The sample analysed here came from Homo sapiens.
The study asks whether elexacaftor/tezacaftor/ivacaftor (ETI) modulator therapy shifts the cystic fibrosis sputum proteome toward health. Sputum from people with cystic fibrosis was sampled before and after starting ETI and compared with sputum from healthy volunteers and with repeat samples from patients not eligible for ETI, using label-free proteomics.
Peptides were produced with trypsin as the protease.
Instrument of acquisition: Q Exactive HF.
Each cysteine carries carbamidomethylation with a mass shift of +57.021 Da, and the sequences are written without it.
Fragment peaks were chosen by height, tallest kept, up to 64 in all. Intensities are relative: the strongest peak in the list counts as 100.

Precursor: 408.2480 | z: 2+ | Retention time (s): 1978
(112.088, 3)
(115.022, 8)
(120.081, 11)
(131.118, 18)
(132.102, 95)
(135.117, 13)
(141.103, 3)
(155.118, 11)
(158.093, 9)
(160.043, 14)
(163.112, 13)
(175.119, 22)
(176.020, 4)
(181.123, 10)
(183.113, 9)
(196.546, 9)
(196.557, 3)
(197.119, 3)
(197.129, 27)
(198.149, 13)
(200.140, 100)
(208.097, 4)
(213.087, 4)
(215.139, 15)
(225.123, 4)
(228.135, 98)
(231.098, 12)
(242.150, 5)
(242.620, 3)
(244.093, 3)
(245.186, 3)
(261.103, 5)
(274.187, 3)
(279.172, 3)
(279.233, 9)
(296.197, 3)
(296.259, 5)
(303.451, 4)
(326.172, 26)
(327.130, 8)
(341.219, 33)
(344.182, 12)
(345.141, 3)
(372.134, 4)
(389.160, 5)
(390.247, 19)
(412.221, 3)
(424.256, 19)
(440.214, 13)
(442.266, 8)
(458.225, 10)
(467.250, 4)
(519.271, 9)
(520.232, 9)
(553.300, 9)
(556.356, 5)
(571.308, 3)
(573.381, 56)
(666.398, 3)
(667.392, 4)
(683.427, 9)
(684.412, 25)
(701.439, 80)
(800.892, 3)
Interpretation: NIITEII, 0.95
Modifications: none
Molecular formula: C37H66N8O12
Calculated monoisotopic mass: 814.4800 Da
Precursor error: +1.7 ppm
Backbone bonds with an ion: 6 of 6
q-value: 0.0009
Protein: BPI fold-containing family B member 1 (BPIFB1, Q8TDL5)
Taxon: Homo sapiens
Specificity: one end was not made by the enzyme
Assignments: 200.14 is a2, 228.14 is b2, 132.10 is y1, 701.44 is y6, 341.22 is b3, 197.13 is internal IT-H2O, 326.17 is internal ITE-H2O, 424.26 is b4-H2O, 215.14 is internal IT, 231.10 is internal TE, 344.18 is internal ITE, 553.30 is b5-H2O, 683.43 is y6-H2O, 442.27 is b4, 213.09 is internal TE-H2O, 245.19 is y2, 571.31 is b5